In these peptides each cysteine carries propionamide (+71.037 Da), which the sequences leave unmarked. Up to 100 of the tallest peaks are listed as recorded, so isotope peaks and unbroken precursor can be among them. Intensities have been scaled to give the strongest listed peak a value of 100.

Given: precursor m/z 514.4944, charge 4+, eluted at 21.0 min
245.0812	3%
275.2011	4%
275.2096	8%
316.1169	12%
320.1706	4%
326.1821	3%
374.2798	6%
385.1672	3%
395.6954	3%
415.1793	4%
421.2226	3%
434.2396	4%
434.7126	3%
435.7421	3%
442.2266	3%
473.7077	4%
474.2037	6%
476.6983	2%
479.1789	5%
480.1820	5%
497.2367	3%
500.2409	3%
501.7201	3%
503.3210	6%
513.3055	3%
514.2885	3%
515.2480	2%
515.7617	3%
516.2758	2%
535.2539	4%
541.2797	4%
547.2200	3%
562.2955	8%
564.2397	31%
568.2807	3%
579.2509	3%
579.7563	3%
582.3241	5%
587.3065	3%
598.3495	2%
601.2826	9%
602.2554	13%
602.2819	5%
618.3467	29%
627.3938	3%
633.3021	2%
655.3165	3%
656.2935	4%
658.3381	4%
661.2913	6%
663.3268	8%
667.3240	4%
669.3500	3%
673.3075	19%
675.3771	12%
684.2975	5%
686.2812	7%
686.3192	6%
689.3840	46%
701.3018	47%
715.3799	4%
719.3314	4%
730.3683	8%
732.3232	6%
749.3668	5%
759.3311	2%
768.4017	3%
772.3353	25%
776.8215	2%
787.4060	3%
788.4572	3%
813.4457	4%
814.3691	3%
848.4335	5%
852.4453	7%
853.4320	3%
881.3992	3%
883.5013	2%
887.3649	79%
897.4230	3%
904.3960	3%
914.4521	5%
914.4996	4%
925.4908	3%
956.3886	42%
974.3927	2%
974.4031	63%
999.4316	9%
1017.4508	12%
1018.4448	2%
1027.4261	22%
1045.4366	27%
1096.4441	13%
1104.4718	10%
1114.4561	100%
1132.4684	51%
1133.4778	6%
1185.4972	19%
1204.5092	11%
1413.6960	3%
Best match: YREDHADSASAYADEVKK
Confidence: 99%
Modifications: none; Molecular formula: C87H131N25O33; Monoisotopic mass: 2053.9341 Da; Precursor mass error: +7.0 ppm; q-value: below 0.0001; Order not shown by the fragments: Y1-R2, E3-D4
Peak annotations: 275.2096 = y2+; 316.1169 = int(ADE); 320.1706 = b2+; 374.2798 = y3+; 421.2226 = a3+; 479.1789 = int(YADE); 503.3210 = y4+; 541.2797 = y10++; 547.2200 = b4-NH3+; 564.2397 = b4+; 602.2554 = b11++; 618.3467 = y5+; 633.3021 = y12-H2O++; 673.3075 = a5+; 689.3840 = y6+; 701.3018 = b5+; 772.3353 = b6+; 776.8215 = b14++; 852.4453 = y7+; 887.3649 = b7+; 956.3886 = b8-H2O+; 974.3927 = b8+; 1027.4261 = b9-H2O+; 1045.4366 = b9+; 1104.4718 = a10+; 1114.4561 = b10-H2O+; 1132.4684 = b10+; 1133.4778 = b10+ isotope; 1185.4972 = b11-H2O+

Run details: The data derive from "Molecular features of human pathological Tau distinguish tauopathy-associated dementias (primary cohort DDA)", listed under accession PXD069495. The sample was prepared from Homo sapiens. Sample details: material: cerebral cortex; clinical group: chronic traumatic encephalopathy; extract: sarkosyl-insoluble fraction. Enzymatic digestion was performed using trypsin. Instrument of acquisition: timsTOF Pro.